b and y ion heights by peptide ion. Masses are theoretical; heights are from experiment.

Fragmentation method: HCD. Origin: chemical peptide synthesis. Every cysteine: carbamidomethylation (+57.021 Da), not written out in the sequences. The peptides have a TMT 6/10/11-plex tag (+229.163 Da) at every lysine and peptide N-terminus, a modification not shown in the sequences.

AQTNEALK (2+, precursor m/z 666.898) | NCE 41
mz:301.2073 | I:73 | id:b(1) / mz:376.2757 | I:100 | id:y(1) / mz:429.2659 | I:57 | id:b(2) / mz:489.3598 | I:40 | id:y(2) / mz:530.3136 | I:24 | id:b(3) / mz:560.3969 | I:44 | id:y(3) / mz:644.3565 | I:31 | id:b(4) / mz:689.4395 | I:19 | id:y(4) / mz:773.3991 | I:53 | id:b(5) / mz:803.4824 | I:32 | id:y(5)
mz:844.4362 | I:62 | id:b(6) / mz:904.5301 | I:30 | id:y(6) / mz:957.5203 | I:40 | id:b(7) / mz:1032.5887 | I:15 | id:y(7)

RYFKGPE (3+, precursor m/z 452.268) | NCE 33
mz:193.6393 | I:22 | id:b(1)^2 / mz:245.1132 | I:100 | id:y(2) / mz:275.1710 | I:12 | id:b(2)^2 / mz:302.1347 | I:57 | id:y(3) / mz:348.7052 | I:7 | id:b(3)^2 / mz:527.3341 | I:15 | id:b(4)^2 / mz:549.3347 | I:6 | id:b(2) / mz:555.8448 | I:15 | id:b(5)^2 / mz:659.3926 | I:37 | id:y(4) / mz:696.4031 | I:10 | id:b(3)
mz:806.4610 | I:8 | id:y(5) / mz:969.5243 | I:7 | id:y(6)

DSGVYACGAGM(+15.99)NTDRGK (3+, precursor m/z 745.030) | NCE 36
mz:295.2028 | I:100 | id:y(3)^2 / mz:345.1971 | I:44 | id:b(1) / mz:352.7163 | I:15 | id:y(4)^2 / mz:376.2757 | I:14 | id:y(1) / mz:403.2401 | I:4 | id:y(5)^2 / mz:432.2292 | I:12 | id:b(2) / mz:433.2972 | I:29 | id:y(2) / mz:460.2616 | I:14 | id:y(6)^2 / mz:489.2506 | I:16 | id:b(3) / mz:588.3190 | I:49 | id:b(4)
mz:706.3346 | I:5 | id:y(11)^2 / mz:741.8531 | I:7 | id:y(12)^2 / mz:751.3824 | I:43 | id:b(5) / mz:822.4195 | I:28 | id:b(6) / mz:944.9458 | I:9 | id:y(16)^2 / mz:982.4501 | I:9 | id:b(7) / mz:1039.4716 | I:29 | id:b(8) / mz:1110.5087 | I:9 | id:b(9) / mz:1167.5302 | I:5 | id:b(10)